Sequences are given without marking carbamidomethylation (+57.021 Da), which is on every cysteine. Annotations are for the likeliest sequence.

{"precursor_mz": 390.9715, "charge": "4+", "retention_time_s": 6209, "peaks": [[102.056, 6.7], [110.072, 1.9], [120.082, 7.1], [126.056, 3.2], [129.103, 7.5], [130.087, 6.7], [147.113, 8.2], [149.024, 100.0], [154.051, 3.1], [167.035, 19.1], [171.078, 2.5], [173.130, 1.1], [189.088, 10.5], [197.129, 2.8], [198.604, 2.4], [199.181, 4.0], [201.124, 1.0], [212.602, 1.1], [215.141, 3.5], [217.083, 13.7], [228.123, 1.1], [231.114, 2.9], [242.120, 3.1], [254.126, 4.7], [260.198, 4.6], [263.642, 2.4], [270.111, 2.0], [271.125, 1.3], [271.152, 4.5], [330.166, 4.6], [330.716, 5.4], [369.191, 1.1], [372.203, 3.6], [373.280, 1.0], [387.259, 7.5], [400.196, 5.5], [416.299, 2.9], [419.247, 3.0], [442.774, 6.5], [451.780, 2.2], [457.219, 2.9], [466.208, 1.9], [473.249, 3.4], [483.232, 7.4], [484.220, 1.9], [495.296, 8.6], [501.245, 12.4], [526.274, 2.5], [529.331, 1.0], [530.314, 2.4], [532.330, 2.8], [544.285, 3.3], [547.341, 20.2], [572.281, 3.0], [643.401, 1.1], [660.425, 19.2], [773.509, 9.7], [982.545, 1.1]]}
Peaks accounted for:
ion	m/z
immonium E	102.06
y1-H2O	129.10
y1-NH3	130.09
y1	147.11
b4-H2O++	242.12
b2-NH3	254.13
y2	260.20
b2	271.15
internal SEL	330.17
y5++	330.72
a3	372.20
y6++	387.26
b3	400.20
y3	416.30
y7-H2O++	442.77
y7++	451.78
a4	473.25
b4-H2O	483.23
b4-NH3	484.22
y8++	495.30
b4	501.25
y4-H2O	529.33
y4-NH3	530.31
a5	544.29
y4	547.34
b5	572.28
y5-NH3	643.40
y5	660.43
y6	773.51
Putative IDs:
1. NRETASELLMRLK	firm
Error: +7.4 ppm
Intensity explained: 47%
Bond coverage: 11 of 12
Protein match: Spectrin beta chain, non-erythrocytic 1 (SPTBN1, Q01082)
Taxon: Homo sapiens
Observed mass: 1559.857 Da

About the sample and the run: Organism: Homo sapiens. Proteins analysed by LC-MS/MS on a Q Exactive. Sample conditions: method: Q Exactive, LC-MS/MS. Protease used: trypsin. Fragment ions were generated by HCD.